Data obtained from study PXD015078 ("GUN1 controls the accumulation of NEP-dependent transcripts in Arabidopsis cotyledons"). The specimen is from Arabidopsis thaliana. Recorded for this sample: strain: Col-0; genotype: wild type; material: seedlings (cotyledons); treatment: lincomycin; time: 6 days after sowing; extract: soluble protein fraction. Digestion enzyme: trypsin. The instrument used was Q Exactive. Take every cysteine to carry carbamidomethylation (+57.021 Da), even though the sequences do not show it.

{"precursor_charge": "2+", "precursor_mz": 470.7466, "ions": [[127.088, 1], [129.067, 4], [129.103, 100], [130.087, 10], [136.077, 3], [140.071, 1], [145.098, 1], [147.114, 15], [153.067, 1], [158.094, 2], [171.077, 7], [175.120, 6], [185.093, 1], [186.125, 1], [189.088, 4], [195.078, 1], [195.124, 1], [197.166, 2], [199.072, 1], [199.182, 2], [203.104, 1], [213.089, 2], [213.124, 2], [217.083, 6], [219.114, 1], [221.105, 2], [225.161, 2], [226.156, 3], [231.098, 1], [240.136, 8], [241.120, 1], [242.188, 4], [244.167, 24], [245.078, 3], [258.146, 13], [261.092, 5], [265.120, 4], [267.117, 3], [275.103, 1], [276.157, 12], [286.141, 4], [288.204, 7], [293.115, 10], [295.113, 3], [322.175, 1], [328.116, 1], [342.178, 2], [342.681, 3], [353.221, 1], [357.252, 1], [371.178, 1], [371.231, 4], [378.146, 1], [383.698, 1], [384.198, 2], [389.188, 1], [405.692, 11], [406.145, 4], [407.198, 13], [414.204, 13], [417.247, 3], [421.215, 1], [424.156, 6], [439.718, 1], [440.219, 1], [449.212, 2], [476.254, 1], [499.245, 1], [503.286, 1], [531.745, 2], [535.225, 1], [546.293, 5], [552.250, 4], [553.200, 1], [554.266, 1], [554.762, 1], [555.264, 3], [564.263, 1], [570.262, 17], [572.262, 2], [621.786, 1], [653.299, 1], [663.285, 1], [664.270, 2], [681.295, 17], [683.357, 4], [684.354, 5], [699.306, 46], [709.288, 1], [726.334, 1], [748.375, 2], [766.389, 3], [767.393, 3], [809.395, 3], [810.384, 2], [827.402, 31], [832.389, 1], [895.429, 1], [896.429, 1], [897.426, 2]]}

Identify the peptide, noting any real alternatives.
IKEYMEK
Reliability: 99%
Next best: none

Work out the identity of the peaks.
129.10 y1-H2O
699.31 y5
827.40 y6
681.30 y5-H2O
570.26 y4
147.11 y1
414.20 y6²⁺
258.15 y2-H2O
407.20 y3
276.16 y2
405.69 y6-NH3²⁺
130.09 y1-NH3
293.12 int EY
424.16 int EYM
261.09 int ME
265.12 int EY-CO
242.19 b2
406.15 int EYM-H2O
552.25 y4-H2O
371.23 b3
295.11 int YM
136.08 Imm-Y
267.12 int YM-CO
809.40 y6-H2O
225.16 b2-NH3
275.10 int EY-H2O
553.20 int EYME
389.19 y3-H2O
353.22 b3-H2O

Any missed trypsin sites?
1 altogether: after K2.

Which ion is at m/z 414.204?
The identity of the m/z 414.204 peak is y6²⁺: the last 6 residues (KEYMEK), charge 2+.

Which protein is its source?
14-3-3-like protein GF14 mu (GRF9, Q96299), residues 85 to 91; number of other genes with the same peptide: 2.